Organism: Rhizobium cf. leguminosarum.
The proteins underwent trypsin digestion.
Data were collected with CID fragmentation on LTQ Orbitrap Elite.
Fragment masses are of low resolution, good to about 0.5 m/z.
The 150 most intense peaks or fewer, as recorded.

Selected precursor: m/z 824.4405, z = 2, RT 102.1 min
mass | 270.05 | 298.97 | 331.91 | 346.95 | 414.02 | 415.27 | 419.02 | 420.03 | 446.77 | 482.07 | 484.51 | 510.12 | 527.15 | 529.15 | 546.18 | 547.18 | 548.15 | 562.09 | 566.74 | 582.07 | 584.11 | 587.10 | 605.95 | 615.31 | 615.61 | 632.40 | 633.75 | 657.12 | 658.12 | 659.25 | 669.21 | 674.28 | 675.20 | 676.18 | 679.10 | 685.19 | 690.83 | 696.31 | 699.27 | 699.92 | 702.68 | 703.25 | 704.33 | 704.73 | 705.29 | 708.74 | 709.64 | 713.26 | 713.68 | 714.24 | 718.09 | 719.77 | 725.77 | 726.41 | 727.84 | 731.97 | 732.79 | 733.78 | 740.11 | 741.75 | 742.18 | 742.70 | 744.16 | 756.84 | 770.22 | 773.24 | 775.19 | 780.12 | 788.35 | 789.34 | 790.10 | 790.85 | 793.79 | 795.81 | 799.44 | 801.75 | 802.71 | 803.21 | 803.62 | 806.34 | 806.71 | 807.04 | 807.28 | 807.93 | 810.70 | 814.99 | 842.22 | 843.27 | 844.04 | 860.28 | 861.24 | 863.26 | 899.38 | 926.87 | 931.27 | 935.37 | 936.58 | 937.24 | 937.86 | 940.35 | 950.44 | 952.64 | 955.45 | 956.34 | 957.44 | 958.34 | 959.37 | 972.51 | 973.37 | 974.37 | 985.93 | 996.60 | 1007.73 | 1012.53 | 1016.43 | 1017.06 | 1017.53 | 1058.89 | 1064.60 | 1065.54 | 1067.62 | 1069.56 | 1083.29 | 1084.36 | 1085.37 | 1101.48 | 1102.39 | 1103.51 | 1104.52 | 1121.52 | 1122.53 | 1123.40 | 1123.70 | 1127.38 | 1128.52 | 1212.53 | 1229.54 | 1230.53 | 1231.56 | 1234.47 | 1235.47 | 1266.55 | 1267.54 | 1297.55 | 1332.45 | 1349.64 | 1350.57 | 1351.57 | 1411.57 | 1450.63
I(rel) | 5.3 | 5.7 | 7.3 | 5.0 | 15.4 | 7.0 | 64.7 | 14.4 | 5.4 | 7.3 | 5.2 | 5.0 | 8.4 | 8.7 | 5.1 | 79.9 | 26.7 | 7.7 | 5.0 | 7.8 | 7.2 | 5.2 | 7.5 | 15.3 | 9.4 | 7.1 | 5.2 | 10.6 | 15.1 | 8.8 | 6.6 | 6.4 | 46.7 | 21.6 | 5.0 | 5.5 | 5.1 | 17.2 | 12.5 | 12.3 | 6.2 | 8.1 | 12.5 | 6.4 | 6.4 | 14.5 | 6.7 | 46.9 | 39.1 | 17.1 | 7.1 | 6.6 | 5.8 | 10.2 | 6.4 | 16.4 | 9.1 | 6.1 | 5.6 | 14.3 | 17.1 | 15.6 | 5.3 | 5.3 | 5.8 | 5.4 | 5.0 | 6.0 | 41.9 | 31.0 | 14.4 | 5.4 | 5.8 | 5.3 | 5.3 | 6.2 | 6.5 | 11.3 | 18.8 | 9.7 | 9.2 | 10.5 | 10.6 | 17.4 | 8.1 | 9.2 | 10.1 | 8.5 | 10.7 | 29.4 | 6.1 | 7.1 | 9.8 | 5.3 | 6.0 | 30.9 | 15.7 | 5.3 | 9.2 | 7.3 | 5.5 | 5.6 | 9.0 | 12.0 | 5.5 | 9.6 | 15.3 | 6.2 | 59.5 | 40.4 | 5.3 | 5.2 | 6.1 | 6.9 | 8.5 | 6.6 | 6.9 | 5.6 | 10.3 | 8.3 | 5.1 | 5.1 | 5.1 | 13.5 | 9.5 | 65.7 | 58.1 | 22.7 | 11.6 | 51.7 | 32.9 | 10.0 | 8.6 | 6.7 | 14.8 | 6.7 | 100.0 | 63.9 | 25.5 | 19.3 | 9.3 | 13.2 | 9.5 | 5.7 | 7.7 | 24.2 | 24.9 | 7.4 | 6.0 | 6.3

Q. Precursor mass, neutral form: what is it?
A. Using (m/z − 1.00728) × 2, the mass is 1646.866 Da.

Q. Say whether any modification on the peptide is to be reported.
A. No, none.

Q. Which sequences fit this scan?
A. NAIDLGEFIQKPVGF
Est. probability: 99%
Competing matches: none

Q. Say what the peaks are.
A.
1229.54: b11
547.18: y5
1101.48: b10
419.02: y4
1230.53: b11 isotope
973.37: b9
1102.39: b10 isotope
1121.52: y10
713.26: b7
675.20: y6
788.35: y7
974.37: b9 isotope
1122.53: y10 isotope
935.37: y8
860.28: b8
548.15: y5 isotope
1350.57: y12 isotope
1349.64: y12
676.18: y6 isotope
1234.47: y11
731.97: y13^2+
414.02: b4
420.03: y4 isotope
1084.36: b10-NH3
956.34: b9-NH3
1064.60: y9
842.22: b8-H2O
1085.37: b10-NH3 isotope
1235.47: y11 isotope
955.45: b9-H2O
529.15: y5-H2O
527.15: b5
1065.54: y9 isotope
584.11: b6
1212.53: b11-NH3
861.24: b8 isotope
298.97: b3
957.44: b9-NH3 isotope
510.12: b5-NH3

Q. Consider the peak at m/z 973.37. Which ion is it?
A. The ion b9 gives the peak at m/z 973.37; it corresponds to the first 9 residues (NAIDLGEFI), charge 1+.

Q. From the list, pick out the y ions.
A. y4, y5, y6, y7, y8, y9, y10, y11, y12 and y13.

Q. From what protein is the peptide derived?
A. FMN reductase (A4U53_29995, A0A179BF78, Rhizobium leguminosarum), residues 94 to 108; it is shared, with other genes numbering 6.